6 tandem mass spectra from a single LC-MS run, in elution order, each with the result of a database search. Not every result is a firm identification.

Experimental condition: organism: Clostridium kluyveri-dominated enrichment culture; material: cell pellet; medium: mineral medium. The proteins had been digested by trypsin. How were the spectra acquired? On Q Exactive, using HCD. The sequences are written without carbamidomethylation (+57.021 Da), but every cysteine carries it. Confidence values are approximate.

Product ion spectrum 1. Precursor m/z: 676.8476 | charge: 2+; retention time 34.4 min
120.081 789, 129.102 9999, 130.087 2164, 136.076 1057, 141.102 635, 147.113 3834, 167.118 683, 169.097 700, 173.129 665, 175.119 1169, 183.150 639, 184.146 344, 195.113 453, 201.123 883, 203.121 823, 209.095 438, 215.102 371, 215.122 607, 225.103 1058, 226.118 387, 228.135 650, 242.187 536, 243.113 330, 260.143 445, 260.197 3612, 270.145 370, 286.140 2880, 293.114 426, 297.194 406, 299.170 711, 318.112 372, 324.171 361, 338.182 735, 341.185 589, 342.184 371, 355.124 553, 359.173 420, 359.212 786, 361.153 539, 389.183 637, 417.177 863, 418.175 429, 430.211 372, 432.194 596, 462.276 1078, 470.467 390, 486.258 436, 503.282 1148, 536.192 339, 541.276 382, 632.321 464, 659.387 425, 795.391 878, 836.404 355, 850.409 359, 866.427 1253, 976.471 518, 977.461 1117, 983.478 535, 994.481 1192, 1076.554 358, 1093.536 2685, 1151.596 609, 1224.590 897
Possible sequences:
1) KMVQAYEQN(+0.98)LK (very high, 98%)
Calculated monoisotopic mass: 1351.6806 Da
Share of listed intensity explained: 59%
Fragment annotation: 147.113 (y1+), 260.197 (y2+), 503.282 (y4+), 632.321 (y5+), 795.391 (y6+), 866.427 (y7+), 994.481 (y8+), 1093.536 (y9+), 1224.590 (y10+), 260.143 (b2+), 359.212 (b3+), 850.409 (b7+), 129.102 (y1-H2O+), 130.087 (y1-NH3+), 242.187 (y2-H2O+), 486.258 (y4-NH3+), 976.471 (y8-H2O+), 977.461 (y8-NH3+), 243.113 (b2-NH3+), 342.184 (b3-NH3+), 541.276 (b5-NH3+), 299.170 (int. VQA), 359.173 (int. MVQ), 430.211 (int. MVQA), 136.076 (Imm-Y)

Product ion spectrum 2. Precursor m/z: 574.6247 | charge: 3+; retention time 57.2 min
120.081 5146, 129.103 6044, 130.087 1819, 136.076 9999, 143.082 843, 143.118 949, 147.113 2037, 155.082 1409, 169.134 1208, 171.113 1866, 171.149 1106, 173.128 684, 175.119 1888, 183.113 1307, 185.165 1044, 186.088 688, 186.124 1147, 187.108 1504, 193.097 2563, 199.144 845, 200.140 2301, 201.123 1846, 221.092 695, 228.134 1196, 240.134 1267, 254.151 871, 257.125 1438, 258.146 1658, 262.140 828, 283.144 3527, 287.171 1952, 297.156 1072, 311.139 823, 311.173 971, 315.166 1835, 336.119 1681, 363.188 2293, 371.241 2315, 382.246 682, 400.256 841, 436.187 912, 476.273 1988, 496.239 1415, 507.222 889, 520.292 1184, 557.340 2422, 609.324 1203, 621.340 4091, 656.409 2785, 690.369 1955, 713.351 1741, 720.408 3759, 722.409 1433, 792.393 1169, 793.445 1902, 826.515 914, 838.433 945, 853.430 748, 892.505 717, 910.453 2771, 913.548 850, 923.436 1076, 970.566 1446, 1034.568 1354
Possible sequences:
1) VKN(+0.98)SEPGVGYDVLTDK (high, 90%)
Calculated monoisotopic mass: 1720.8519 Da
Share of listed intensity explained: 31%
Fragment annotation: 147.113 (y1+), 262.140 (y2+), 363.188 (y3+), 476.273 (y4+), 690.369 (y6+), 853.430 (y7+), 910.453 (y8+), 713.351 (b7+), 129.103 (y1-H2O+), 130.087 (y1-NH3+), 254.151 (int. PGV), 311.173 (int. PGVG), 336.119 (int. GYD), 136.076 (Imm-Y)

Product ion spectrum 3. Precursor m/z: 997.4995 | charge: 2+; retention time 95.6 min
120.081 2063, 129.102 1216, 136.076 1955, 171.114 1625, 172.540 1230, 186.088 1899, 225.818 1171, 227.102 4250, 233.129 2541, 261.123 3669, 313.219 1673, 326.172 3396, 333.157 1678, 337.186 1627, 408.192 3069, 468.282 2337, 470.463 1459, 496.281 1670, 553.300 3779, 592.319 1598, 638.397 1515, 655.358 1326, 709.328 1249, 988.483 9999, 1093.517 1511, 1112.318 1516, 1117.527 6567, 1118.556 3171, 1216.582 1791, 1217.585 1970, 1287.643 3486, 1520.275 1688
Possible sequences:
1) ANPYFIAVEPASCPSLTR via the M+1 peak (high, 90%)
Calculated monoisotopic mass: 1991.9775 Da
Share of listed intensity explained: 45%
Fragment annotation: 988.483 (y9+), 1117.527 (y10+), 1216.582 (y11+), 1287.643 (y12+), 186.088 (b2+), 326.172 (int. VEP), 408.192 (int. PYF), 120.081 (Imm-F), 136.076 (Imm-Y), 1217.585 (y11+ isotope)

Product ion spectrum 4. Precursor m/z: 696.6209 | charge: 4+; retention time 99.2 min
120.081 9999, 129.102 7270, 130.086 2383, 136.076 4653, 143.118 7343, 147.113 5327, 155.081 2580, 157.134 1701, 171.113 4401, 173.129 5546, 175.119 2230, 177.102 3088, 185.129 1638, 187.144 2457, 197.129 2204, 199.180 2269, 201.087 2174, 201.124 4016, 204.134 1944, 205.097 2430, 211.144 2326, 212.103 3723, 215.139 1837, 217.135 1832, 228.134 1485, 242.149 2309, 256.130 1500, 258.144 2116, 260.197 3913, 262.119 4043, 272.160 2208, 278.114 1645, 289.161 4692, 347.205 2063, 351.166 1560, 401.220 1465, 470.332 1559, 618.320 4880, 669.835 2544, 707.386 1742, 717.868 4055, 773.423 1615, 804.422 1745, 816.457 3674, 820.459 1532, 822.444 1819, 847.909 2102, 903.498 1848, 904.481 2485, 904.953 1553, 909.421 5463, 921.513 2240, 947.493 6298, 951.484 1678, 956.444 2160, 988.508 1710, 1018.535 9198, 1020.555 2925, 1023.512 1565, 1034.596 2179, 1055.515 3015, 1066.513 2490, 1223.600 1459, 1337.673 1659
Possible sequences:
1) SGLALAHGITLLN(+0.98)SPGTIDEGYRGEIK (low, 45%)
2) SGLALAHGITLLNSPGTIDEGYRGEIK via the M+1 peak (low, 45%)
Fragment annotation (top candidate): 147.113 (y1+), 260.197 (y2+), 822.444 (y7+), 951.484 (y8+), 1066.513 (y9+), 1337.673 (y12+), 717.868 (y13++), 258.144 (b3+), 707.386 (b8+), 820.459 (b9+), 921.513 (b10+), 1034.596 (b11+), 129.102 (y1-H2O+), 130.086 (y1-NH3+), 804.422 (y7-H2O+), 903.498 (b10-H2O+), 242.149 (int. GLA), 256.130 (int. PGT), 272.160 (int. GIT), 136.076 (Imm-Y)

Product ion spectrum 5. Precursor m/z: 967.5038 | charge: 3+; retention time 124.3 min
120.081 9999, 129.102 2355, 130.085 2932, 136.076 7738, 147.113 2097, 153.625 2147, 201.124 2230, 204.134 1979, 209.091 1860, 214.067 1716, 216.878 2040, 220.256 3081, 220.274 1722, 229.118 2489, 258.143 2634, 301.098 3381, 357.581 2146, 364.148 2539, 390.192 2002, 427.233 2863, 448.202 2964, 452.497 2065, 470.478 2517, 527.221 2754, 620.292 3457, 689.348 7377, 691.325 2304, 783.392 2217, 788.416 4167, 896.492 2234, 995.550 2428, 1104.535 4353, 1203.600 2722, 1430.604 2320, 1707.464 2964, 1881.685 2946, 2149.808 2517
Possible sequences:
1) QGLGAPSTAIVSVGDVVEVGQM(+15.99)VGAIDEGK via the M+1 peak (moderate, 80%)
2) QGLGAP(+15.99)STAIVSVGDVVEVGQMVGAIDEGK via the M+1 peak (very low, 5%)
Fragment annotation (top candidate): 147.113 (y1+), 204.134 (y2+), 448.202 (y4+), 689.348 (y7+), 788.416 (y8+), 427.233 (b5+), 783.392 (b9+), 896.492 (b10+), 995.550 (b11+), 129.102 (y1-H2O+), 130.085 (y1-NH3+)

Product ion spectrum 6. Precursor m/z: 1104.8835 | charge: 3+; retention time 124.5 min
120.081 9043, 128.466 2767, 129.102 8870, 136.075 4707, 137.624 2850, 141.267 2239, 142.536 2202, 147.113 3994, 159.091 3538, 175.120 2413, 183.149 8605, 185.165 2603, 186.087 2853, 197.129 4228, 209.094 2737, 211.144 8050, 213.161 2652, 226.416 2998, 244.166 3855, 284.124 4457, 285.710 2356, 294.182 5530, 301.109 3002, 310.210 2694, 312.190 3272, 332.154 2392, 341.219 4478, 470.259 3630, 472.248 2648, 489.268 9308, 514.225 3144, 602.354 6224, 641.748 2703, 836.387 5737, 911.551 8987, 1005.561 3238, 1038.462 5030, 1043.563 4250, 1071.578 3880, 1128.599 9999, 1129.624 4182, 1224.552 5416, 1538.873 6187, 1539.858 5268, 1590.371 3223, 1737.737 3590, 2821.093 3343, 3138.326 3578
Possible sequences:
1) NALEHLECAWENGFTPLTVGCPVIIGDGLK via the M+2 peak (moderate, 80%)
2) NALEHLECAWEN(+0.98)GFTPLTVGCPVIIGDGLK via the M+1 peak (very low, 10%)
Fragment annotation (top candidate): 147.113 (y1+), 489.268 (y5+), 602.354 (y6+), 911.551 (y9+), 1071.578 (y10+), 1128.599 (y11+), 1538.873 (y15+), 186.087 (b2+), 1038.462 (b9+), 1224.552 (b10+), 129.102 (y1-H2O+), 472.248 (y5-NH3+), 294.182 (int. TPL-H2O), 310.210 (int. PVI), 312.190 (int. TPL), 120.081 (Imm-F), 159.091 (Imm-W)